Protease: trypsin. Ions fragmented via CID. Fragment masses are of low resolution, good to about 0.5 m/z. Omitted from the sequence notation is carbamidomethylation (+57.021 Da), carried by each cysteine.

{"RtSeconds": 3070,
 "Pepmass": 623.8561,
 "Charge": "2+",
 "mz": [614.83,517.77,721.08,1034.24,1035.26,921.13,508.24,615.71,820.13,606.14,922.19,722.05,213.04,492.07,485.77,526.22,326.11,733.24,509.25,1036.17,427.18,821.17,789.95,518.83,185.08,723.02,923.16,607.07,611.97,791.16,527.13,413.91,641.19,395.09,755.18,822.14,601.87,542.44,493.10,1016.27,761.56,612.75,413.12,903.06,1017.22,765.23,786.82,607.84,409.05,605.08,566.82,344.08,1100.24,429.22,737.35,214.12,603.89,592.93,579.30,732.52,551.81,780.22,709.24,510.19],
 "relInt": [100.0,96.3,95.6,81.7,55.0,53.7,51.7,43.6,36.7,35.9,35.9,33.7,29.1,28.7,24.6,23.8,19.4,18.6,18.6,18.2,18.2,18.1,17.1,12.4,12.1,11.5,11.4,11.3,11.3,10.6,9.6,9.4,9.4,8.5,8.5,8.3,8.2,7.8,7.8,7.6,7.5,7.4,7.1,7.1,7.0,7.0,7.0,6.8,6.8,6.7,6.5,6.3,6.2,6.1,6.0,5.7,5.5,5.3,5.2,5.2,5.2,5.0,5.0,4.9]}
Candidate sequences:
1. IVLTVDNPTFK [99%]
Modified residues: none
Chemical formula: C58H95N13O17
Monoisotopic mass: 1245.6969 Da
Mass error: +0.6 ppm
Share of listed intensity explained: 73%
Cleavages seen: 8 of 10
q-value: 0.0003
Residues whose order the peaks leave open: I1-V2, T9-F10
Annotation:
  185.08 a2
  213.04 b2
  326.11 b3
  395.09 y3
  409.05 b4-H2O
  427.18 b4
  492.07 y4
  493.10 y4 M+1
  508.24 b5-H2O
  509.25 b5-H2O M+1
  517.77 y9++
  526.22 b5
  527.13 b5 M+1
  606.14 y5
  607.07 y5 M+1
  614.83 precursor-H2O++
  641.19 b6
  721.08 y6
  722.05 y6 M+1
  737.35 b7-H2O
  755.18 b7
  820.13 y7
  821.17 y7 M+1
  921.13 y8
  922.19 y8 M+1
  1016.27 y9-H2O
  1034.24 y9
  1035.26 y9 M+1
  1100.24 b10